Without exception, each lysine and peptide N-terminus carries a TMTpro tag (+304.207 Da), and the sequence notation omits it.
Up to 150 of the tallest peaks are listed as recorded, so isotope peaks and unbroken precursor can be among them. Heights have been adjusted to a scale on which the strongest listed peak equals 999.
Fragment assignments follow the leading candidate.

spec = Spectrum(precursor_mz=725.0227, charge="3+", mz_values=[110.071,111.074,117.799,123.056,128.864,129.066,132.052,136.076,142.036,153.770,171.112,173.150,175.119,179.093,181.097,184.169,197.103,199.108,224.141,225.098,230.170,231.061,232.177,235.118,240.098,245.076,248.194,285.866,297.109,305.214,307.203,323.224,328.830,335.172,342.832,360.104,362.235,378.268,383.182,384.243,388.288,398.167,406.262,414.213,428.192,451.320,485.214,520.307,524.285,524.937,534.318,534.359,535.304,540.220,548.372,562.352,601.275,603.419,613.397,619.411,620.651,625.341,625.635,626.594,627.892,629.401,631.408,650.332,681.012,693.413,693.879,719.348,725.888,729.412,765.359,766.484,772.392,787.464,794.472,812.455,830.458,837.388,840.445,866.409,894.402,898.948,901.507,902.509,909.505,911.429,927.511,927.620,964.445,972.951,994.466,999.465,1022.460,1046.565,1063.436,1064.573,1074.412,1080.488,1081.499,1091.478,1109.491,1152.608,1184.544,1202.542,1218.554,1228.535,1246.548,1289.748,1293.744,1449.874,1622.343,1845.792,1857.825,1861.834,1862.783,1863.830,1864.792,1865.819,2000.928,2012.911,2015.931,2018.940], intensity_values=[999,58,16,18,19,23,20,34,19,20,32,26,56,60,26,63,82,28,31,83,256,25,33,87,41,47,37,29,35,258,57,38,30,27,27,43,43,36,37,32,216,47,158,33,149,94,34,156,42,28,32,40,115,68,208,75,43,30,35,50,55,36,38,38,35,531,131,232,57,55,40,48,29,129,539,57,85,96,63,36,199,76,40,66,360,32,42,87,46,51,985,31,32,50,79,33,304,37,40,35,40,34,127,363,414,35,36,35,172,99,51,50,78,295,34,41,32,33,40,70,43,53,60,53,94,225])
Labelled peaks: 110.071: imm(H) | 111.074: imm(H) M+1 | 136.076: imm(Y) | 171.112: int PT-CO | 181.097: int PT-H2O | 197.103: int SH-CO | 199.108: int PT | 225.098: int SH | 231.061: int DD | 235.118: int HP | 245.076: int ED | 297.109: y2 | 305.214: tag ion | 360.104: int EDD | 378.268: a1 | 406.262: b1 | 534.359: int TK | 535.304: b2 | 613.397: int PTK-H2O | 631.408: int PTK | 650.332: b3 | 719.348: prec-NH3+++ | 729.412: y3 | 765.359: b4 | 794.472: int PTKY | 830.458: y4 | 866.409: a5 | 894.402: b5 | 909.505: y5-H2O | 927.511: y5 | 994.466: a6 | 1022.460: b6 | 1046.565: y6-H2O | 1064.573: y6 | 1081.499: a7 | 1091.478: b7-H2O | 1109.491: b7 | 1218.554: a8 | 1228.535: b8-H2O | 1246.548: b8
Likeliest peptide: TEDDEQSHPTKYD 0.99
Mods: only the fixed ones; Molecular formula: C80[13C]14H143N19[15N]4O35; Theoretical neutral mass: 2172.0468 Da; Intensity explained: 55%; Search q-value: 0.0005; Source protein: Claudin-18 (Cldn18, P56857); Residues: 250-262; Neutral mass: 2172.046 Da

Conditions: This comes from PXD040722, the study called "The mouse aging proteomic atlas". The sample originates from Mus musculus. Experimental condition: strain: C57BL/6J; genotype: wild type; mixed in run: ages 6, 15, 24 and 30 months. The proteins underwent trypsin digestion. These spectra were measured on Orbitrap Fusion Lumos.